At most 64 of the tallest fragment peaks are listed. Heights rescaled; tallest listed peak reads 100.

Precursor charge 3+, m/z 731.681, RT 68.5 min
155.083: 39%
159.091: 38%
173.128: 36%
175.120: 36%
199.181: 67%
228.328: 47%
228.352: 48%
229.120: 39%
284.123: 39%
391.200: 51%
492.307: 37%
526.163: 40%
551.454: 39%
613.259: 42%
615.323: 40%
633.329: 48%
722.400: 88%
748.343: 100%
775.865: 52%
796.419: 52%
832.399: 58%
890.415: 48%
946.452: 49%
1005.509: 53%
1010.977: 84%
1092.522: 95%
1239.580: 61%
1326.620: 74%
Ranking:
1) ATELDISHSFSGSLDELSER: 99%
Modified residues: none
Molecular formula: C92H145N25O37
Neutral mass: 2192.021 Da
Annotated peaks:
m/z 748.343: y6
m/z 1092.522: y10
m/z 1010.977: y18 2+
m/z 1326.620: y12
m/z 1239.580: y11
m/z 832.399: y15 2+
m/z 775.865: y14 2+
m/z 391.200: y3
m/z 946.452: y17 2+
m/z 633.329: y5
m/z 284.123: b3-H2O
m/z 155.083: b2-H2O
m/z 229.120: int LD
m/z 175.120: y1

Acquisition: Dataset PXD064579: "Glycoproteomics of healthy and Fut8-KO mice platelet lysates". The biological material was derived from Mus musculus. Sample conditions: material: platelet lysate; extract: HILIC glycopeptide enrichment of tryptic peptides. Digestion was done with trypsin. Recorded with HCD fragmentation (instrument: Orbitrap Exploris 480).